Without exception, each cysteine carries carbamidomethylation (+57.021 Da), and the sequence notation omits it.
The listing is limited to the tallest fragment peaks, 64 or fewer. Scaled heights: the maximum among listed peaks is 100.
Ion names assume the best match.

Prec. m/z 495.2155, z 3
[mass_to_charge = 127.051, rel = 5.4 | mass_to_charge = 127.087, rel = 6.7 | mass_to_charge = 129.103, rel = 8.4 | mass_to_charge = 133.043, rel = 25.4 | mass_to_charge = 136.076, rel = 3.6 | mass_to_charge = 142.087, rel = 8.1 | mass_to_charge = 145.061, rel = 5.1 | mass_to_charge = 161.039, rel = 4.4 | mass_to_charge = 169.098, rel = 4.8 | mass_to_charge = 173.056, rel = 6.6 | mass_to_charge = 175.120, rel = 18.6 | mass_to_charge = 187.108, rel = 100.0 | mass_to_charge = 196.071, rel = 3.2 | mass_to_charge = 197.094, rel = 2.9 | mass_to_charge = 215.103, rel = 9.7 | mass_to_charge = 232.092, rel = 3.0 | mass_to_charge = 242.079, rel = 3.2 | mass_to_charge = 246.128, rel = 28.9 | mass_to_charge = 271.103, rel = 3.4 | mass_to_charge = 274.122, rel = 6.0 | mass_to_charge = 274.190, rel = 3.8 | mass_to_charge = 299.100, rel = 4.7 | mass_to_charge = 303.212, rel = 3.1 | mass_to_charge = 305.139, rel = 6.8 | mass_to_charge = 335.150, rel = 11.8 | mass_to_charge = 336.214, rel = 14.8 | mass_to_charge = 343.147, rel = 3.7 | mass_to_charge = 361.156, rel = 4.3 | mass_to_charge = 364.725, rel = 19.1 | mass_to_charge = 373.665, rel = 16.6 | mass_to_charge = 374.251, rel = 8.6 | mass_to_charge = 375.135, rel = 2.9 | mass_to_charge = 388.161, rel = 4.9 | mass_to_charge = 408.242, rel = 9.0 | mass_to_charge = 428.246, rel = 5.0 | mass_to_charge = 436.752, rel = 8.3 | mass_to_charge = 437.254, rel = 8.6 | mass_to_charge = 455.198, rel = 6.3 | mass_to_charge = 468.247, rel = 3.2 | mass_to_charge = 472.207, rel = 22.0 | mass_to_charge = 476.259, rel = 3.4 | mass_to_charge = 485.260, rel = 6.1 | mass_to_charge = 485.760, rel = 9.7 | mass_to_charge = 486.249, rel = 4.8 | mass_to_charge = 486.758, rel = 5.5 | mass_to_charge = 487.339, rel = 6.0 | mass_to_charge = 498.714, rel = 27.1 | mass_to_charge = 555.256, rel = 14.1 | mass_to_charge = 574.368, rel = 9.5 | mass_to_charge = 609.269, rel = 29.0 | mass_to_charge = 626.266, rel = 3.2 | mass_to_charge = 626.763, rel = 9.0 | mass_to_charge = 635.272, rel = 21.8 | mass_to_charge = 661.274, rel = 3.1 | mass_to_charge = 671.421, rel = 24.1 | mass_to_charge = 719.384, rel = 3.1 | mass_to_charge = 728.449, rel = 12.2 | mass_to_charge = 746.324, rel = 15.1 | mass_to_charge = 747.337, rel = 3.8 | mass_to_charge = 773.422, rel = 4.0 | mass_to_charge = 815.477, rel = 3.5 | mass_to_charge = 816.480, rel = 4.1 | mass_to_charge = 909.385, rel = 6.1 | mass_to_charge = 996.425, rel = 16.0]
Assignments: 133.043 [imm C(cam)], 136.076 [imm Y], 175.120 [y1], 187.108 [a2], 197.094 [b2-H2O], 215.103 [b2], 246.128 [internal-CI-CO], 274.122 [internal-CI], 305.139 [y4++], 335.150 [y2], 361.156 [internal-CIS], 373.665 [y5++], 375.135 [b3], 388.161 [internal-SYH], 455.198 [y6++], 472.207 [y3], 498.714 [y7++], 555.256 [y8++], 609.269 [y4], 626.266 [y9-H2O++], 626.763 [y9-NH3++], 635.272 [y9++], 746.324 [y5], 909.385 [y6], 996.425 [y7]
Potential peptides:
1. DVCISYHHHCR, very high
Modifications: only the fixed ones
Matched intensity: 62%
Measured neutral mass: 1482.625 Da

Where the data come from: For digestion, trypsin was used. Instrument used: Q Exactive HF.